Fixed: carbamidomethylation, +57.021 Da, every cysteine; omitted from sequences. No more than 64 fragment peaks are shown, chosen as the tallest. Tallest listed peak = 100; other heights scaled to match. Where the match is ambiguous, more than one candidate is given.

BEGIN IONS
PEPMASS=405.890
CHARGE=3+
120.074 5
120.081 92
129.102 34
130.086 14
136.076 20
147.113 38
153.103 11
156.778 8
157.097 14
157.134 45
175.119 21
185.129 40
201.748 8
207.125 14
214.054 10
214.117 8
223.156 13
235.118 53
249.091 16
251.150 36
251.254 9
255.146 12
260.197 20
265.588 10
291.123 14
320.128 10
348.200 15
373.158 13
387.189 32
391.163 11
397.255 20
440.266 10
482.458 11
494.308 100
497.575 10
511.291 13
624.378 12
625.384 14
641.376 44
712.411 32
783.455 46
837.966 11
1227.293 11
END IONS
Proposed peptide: LATM[+15.9949]AAFPHLK
Assignment confidence: near certain, 99%
Mods: oxidation on M4
Theoretical neutral mass: 1214.6482 Da
Observed mass: 1214.648 Da
Stretches of unproven order: L1-A2, T3-M4
Annotated peaks:
| m/z | ion |
|---|---|
| 147.113 | y1 |
| 260.197 | y2 |
| 397.255 | y3 |
| 494.308 | y4 |
| 641.376 | y5 |
| 712.411 | y6 |
| 783.455 | y7 |
| 185.129 | b2 |
| 129.102 | y1-H2O |
| 130.086 | y1-NH3 |
| 348.200 | y6-NH3++ |
| 511.291 | b6-CH4SO |
| 157.134 | a2 |
| 207.125 | int. PH-CO |
| 223.156 | int. HL-CO |
| 235.118 | int. PH |
| 249.091 | int. TM[+15.9949] |
| 251.150 | int. HL |
| 320.128 | int. ATM[+15.9949] |
| 391.163 | int. ATM[+15.9949]A |
| 120.081 | F immonium |

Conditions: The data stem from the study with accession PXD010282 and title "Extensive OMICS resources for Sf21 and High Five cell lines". Species in the dataset: Spodoptera frugiperda and Trichoplusia ni. Recorded for this sample: strain: High Five; material: cells; extract: tryptic peptides, high pH reversed-phase prefractionated; method: MaxQuant Andromeda peak list, HCD FTMS. Proteins were proteolysed with trypsin. Fragments with a clear isotope pattern were recalculated as singly charged ions.